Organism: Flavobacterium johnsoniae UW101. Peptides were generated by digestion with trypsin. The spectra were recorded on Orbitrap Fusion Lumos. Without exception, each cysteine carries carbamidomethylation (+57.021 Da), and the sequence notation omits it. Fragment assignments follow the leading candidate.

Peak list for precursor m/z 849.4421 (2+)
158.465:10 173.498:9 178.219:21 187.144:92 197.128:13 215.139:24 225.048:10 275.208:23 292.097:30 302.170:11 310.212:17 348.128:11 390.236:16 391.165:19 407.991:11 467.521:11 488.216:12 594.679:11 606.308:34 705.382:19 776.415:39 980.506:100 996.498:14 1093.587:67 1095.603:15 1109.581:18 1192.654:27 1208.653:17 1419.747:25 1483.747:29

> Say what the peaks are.
275.21 = y2, 390.24 = y3, 606.31 = y5, 705.38 = y6, 776.42 = y7, 980.51 = y9, 1093.59 = y10, 1192.65 = y11, 1483.75 = y14, 215.14 = b2, 302.17 = b3, 1419.75 = y14-CH4SO, 197.13 = b2-H2O, 488.22 = b5-H2O, 187.14 = a2, 292.10 = internal SGM(+15.99), 391.17 = internal SGM(+15.99)V

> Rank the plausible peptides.
TISGM(+15.99)VLGFAVTDDKK, probability 0.99

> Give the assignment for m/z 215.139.
m/z 215.139 is assigned as b2, that is, the first 2 residues (TI), charge 1+.

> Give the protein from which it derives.
PKD domain containing protein (Fjoh_1410, A5FK25), residues 279 to 294.

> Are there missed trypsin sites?
1 skipped, after K15.

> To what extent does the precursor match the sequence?
Theoretical m/z 849.4426; mass error -0.5 ppm.